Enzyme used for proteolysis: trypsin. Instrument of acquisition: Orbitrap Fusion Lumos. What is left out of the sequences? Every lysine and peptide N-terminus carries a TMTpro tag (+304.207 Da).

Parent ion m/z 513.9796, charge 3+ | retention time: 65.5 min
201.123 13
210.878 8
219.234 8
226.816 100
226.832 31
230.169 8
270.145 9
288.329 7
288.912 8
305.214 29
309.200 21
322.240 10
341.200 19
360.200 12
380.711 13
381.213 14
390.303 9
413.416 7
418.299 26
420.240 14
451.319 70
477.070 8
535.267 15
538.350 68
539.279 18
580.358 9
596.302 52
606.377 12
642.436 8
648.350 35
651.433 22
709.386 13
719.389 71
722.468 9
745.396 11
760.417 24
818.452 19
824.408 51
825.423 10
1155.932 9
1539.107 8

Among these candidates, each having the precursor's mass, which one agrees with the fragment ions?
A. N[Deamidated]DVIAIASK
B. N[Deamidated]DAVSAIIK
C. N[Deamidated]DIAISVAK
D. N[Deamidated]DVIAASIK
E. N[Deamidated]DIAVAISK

N[Deamidated]DIAVAISK, option E. The b and y ion matches total 6 for A, 3 for B, 5 for C, 6 for D and 9 for E.

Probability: 99%
Labelled peaks:
| m/z | ion |
|---|---|
| 305.214 | tag ion |
| 420.240 | b(1) |
| 451.319 | y(1) |
| 535.267 | b(2) |
| 538.350 | y(2) |
| 648.350 | b(3) |
| 651.433 | y(3) |
| 719.389 | b(4) |
| 722.468 | y(4) |
| 818.452 | b(5) |